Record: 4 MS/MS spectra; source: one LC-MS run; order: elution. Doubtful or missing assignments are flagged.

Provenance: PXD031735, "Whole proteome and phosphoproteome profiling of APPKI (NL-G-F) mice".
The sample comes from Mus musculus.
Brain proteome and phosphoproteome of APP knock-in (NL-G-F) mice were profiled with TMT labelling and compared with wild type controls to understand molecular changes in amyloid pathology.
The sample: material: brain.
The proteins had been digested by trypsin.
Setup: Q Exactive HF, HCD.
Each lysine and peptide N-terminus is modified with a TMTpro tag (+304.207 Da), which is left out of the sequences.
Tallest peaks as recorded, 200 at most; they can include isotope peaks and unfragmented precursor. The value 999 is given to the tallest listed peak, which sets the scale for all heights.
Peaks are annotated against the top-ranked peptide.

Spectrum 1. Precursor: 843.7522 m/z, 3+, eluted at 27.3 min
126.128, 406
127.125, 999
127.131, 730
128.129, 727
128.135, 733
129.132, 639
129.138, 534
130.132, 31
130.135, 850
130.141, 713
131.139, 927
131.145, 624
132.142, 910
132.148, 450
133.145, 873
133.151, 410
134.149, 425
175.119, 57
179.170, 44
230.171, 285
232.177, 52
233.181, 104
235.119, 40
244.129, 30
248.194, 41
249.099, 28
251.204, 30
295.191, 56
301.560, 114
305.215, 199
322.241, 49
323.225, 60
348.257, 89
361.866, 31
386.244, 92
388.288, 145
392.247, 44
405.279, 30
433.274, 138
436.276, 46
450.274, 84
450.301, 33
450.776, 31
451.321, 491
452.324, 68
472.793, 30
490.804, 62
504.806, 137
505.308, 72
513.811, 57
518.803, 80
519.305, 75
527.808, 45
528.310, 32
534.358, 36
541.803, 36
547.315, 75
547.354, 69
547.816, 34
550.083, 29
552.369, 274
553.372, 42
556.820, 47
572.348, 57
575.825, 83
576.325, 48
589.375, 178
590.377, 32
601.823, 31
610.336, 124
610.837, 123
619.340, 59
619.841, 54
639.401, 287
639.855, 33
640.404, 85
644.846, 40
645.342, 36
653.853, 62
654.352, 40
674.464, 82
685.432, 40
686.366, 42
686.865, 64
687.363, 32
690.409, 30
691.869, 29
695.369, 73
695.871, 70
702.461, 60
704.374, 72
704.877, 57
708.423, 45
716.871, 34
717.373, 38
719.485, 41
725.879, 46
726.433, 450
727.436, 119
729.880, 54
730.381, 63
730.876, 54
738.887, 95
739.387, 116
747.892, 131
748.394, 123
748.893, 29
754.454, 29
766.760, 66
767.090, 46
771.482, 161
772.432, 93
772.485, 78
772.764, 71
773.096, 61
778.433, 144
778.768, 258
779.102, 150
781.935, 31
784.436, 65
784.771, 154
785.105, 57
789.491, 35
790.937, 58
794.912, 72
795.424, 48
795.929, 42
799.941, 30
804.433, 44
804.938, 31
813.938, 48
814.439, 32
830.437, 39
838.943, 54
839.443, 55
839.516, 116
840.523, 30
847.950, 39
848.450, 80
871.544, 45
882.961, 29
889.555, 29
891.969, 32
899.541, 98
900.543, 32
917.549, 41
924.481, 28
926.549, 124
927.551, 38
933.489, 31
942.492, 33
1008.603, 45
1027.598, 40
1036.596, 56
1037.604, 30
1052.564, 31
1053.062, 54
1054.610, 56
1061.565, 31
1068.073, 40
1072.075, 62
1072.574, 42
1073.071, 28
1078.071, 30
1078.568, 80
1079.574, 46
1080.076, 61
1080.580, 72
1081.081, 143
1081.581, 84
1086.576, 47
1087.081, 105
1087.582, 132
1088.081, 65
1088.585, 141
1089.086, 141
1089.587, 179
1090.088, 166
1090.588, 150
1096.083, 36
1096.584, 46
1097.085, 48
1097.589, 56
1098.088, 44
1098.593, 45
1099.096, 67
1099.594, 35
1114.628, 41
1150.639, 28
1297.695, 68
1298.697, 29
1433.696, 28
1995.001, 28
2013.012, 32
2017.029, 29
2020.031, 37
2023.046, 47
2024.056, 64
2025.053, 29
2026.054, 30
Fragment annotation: 451.321 y1 +K; 552.369 y2 +T; 639.401 y3 +S; 726.433 y4 +S; 839.516 y5 +L; 926.549 y6 +S; 1027.598 y7 +T; 433.274 b1 +Q; 589.375 b2 +R; 295.191 b2++; 702.461 b3 +I; 534.358 y2-H2O; 708.423 y4-H2O; 1297.695 y11-H3PO4; 572.348 b2-NH3; 685.432 b3-NH3; 771.482 b4-H3PO4; 386.244 b4-H3PO4++; 899.541 b5-H3PO4; 450.274 b5-H3PO4++; 1036.596 b6-H3PO4; 518.803 b6-H3PO4++; 547.315 b7-H3PO4++; 1150.639 b8-H3PO4; 575.825 b8-H3PO4++; 619.340 b9-H3PO4++; 405.279 a1; 674.464 a3; 305.215 intact tag; 126.128 tag reporter; 127.125 tag reporter; 127.131 tag reporter; 128.129 tag reporter; 128.135 tag reporter; 129.132 tag reporter; 129.138 tag reporter; 130.132 tag reporter; 130.135 tag reporter; 130.141 tag reporter; 131.139 tag reporter; 131.145 tag reporter; 132.142 tag reporter; 132.148 tag reporter; 133.145 tag reporter; 133.151 tag reporter; 134.149 tag reporter; 450.776 b5-H3PO4++ iso1; 452.324 y1 iso1; 519.305 b6-H3PO4++ iso1; 547.816 b7-H3PO4++ iso1; 553.372 y2 iso1; 576.325 b8-H3PO4++ iso1; 590.377 b2 iso1; 619.841 b9-H3PO4++ iso1; 640.404 y3 iso1; 727.436 y4 iso1; 772.485 b4-H3PO4 iso1; 840.523 y5 iso1; 900.543 b5-H3PO4 iso1; 927.551 y6 iso1; 1037.604 b6-H3PO4 iso1; 1298.697 y11-H3PO4 iso1
Sequence: QRIS[+79.9663]QHGGSS[+79.9663]TSLSSTK - 0.60; else QRIS[+79.9663]QHGGS[+79.9663]STSLSSTK - 0.35
The doubt is over which residue is modified.
Protein: Serine/threonine-protein kinase DCLK1 (Dclk1, Q9JLM8)
Protein positions: 344-360
Organism: Mus musculus
Observed mass: 2528.235 Da

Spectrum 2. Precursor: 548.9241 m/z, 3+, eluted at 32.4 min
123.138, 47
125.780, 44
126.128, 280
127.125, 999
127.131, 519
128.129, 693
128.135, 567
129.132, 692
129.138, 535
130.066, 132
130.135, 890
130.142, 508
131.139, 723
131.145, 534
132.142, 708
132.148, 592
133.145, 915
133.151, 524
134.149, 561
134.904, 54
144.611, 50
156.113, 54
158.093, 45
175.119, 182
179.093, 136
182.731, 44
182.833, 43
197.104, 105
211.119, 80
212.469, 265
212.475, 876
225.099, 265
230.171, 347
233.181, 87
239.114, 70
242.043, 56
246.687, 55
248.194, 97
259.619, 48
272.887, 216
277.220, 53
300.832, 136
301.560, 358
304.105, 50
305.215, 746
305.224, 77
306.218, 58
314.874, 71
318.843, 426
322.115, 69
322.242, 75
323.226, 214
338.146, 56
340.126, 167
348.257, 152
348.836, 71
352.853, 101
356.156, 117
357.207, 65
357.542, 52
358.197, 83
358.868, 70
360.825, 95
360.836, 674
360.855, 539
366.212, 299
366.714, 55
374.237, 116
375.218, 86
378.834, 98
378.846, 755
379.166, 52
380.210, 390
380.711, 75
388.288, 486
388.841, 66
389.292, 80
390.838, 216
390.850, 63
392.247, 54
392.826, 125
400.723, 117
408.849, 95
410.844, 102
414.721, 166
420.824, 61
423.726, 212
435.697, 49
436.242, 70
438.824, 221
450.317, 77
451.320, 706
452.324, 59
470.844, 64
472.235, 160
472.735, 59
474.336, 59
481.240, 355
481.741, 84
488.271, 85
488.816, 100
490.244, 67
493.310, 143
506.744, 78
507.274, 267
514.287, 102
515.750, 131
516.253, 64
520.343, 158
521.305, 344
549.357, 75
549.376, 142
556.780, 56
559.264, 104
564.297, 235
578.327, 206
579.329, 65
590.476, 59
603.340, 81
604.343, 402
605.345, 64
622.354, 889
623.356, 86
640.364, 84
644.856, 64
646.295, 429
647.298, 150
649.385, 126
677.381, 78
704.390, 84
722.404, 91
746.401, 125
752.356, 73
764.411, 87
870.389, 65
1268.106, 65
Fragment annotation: 175.119 y1 +R; 392.247 b1 +S; 507.274 b2 +D; 564.297 b3 +G; 677.381 b4 +I; 764.411 b5 +S; 158.093 y1-NH3; 746.401 b5-H2O; 649.385 a4; 305.215 intact tag; 126.128 tag reporter; 127.125 tag reporter; 127.131 tag reporter; 128.129 tag reporter; 128.135 tag reporter; 129.132 tag reporter; 129.138 tag reporter; 130.135 tag reporter; 130.142 tag reporter; 131.139 tag reporter; 131.145 tag reporter; 132.142 tag reporter; 132.148 tag reporter; 133.145 tag reporter; 133.151 tag reporter; 134.149 tag reporter; 306.218 intact tag iso1
Sequence: SDGISSVY[+79.9663]YNR - 0.50; else SDGISSVYY[+79.9663]NR - 0.20; else SDGISS[+79.9663]VYYNR - 0.10; else other - 0.20
The doubt is over which residue is modified.
Protein: Dynein axonemal intermediate chain 7 (Dnai7, Q6TDU8)
Protein positions: 480-490
Organism: Mus musculus
Observed mass: 1643.750 Da

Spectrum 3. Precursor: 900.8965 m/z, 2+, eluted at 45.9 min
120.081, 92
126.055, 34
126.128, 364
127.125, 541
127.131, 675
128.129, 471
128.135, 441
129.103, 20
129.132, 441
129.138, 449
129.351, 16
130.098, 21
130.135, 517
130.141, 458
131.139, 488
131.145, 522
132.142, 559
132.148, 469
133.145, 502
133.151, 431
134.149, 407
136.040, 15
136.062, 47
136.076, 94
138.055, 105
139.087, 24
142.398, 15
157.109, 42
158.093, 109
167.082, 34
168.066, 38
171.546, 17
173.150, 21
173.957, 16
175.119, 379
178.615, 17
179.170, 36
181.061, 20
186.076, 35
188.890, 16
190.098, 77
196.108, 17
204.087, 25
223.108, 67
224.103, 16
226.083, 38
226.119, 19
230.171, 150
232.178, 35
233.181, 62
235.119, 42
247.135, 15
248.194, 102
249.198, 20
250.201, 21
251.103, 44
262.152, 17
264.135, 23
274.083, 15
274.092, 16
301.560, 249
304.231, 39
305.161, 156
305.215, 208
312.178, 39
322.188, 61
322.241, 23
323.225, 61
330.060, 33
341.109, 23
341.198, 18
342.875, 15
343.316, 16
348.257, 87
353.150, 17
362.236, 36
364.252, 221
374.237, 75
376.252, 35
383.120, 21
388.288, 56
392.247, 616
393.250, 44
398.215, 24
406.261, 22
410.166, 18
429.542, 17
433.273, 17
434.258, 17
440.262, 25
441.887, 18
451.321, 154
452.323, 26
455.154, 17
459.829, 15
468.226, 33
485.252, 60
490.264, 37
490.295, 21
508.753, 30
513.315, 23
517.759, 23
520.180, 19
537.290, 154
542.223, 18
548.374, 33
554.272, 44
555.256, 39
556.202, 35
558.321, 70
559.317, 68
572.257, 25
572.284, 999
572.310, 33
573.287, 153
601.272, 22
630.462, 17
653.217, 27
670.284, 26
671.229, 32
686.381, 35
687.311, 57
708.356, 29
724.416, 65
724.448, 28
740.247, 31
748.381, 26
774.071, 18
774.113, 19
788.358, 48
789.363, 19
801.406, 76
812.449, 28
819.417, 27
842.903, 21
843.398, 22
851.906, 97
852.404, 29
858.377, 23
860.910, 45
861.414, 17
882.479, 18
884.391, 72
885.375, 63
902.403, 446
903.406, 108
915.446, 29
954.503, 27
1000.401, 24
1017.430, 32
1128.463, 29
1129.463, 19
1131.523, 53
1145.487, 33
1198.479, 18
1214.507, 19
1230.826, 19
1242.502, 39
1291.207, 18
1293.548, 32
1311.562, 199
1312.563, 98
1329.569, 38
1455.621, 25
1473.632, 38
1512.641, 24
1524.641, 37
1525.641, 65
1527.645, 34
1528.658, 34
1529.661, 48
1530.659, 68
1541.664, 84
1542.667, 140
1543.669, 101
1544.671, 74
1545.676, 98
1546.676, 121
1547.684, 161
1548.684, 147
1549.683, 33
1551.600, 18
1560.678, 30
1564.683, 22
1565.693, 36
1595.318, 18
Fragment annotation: 175.119 y1 +R; 322.188 y2 +F; 485.252 y3 +Y; 572.284 y4 +S; 687.311 y5 +D; 788.358 y6 +T; 1017.430 y8 +DN; 1145.487 y9 +Q; 392.247 b1 +S; 157.109 y1-H2O; 158.093 y1-NH3; 305.161 y2-NH3; 468.226 y3-NH3; 554.272 y4-H2O; 555.256 y4-NH3; 670.284 y5-NH3; 884.391 y7-H2O; 885.375 y7-NH3; 1000.401 y8-NH3; 1128.463 y9-NH3; 1214.507 y10-H3PO4; 1311.562 y11-H3PO4; 558.321 b3-H3PO4; 686.381 b4-H3PO4; 801.406 b5-H3PO4; 915.446 b6-H3PO4; 1131.523 b8-H3PO4; 364.252 a1; 851.906 p-H3PO4++; 223.108 int(SY-CO); 251.103 int(SY); 120.081 imm. F; 136.076 imm. Y; 305.215 intact tag; 126.128 tag reporter; 127.125 tag reporter; 127.131 tag reporter; 128.129 tag reporter; 128.135 tag reporter; 129.132 tag reporter; 129.138 tag reporter; 130.135 tag reporter; 130.141 tag reporter; 131.139 tag reporter; 131.145 tag reporter; 132.142 tag reporter; 132.148 tag reporter; 133.145 tag reporter; 133.151 tag reporter; 134.149 tag reporter; 393.250 b1 iso1; 573.287 y4 iso1; 789.363 y6 iso1; 852.404 p-H3PO4++ iso1; 1129.463 y9-NH3 iso1; 1312.563 y11-H3PO4 iso1
Sequence: SPS[+79.9663]QDNTDSYFR - 0.95
Modifications: phosphorylation on S3
Formula: C67[13C]7H111N18[15N]2O30P
Calculated mass: 1799.7688 Da
Intensity explained: 68%
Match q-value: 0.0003
Protein: RAS protein activator like 2 (Rasal2, E9PW37)
Protein positions: 810-821
Organism: Mus musculus
Observed mass: 1799.778 Da

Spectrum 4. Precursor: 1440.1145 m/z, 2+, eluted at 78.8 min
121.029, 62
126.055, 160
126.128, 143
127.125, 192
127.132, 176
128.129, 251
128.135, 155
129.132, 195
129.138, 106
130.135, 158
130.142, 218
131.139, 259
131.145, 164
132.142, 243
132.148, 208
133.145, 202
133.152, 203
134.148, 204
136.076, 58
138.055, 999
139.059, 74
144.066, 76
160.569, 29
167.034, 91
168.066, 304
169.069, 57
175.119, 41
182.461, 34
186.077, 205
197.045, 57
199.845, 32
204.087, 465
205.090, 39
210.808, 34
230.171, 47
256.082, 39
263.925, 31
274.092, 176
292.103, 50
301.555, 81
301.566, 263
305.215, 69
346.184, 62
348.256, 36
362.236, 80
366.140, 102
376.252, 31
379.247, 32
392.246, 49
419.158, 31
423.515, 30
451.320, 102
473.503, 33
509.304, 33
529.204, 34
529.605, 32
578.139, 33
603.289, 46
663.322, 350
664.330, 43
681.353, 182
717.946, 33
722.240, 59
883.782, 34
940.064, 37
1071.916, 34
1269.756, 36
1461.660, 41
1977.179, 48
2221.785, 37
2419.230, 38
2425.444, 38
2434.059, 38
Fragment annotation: 175.119 y1 +R; 346.184 y4 +GGG; 663.322 y7 +PGY; 362.236 b1 +G; 509.304 b2 +F; 681.353 b4 +GD; 136.076 imm. Y; 305.215 intact tag; 126.128 tag reporter; 127.125 tag reporter; 127.132 tag reporter; 128.129 tag reporter; 128.135 tag reporter; 129.132 tag reporter; 129.138 tag reporter; 130.135 tag reporter; 130.142 tag reporter; 131.139 tag reporter; 131.145 tag reporter; 132.142 tag reporter; 132.148 tag reporter; 133.145 tag reporter; 133.152 tag reporter; 134.148 tag reporter; 664.330 y7 iso1
Sequence: GFGDGYNGYGGGPGGGNFGGS[+79.9663]PGYGGGR - 0.50; else other - 0.50
Observed mass: 2878.214 Da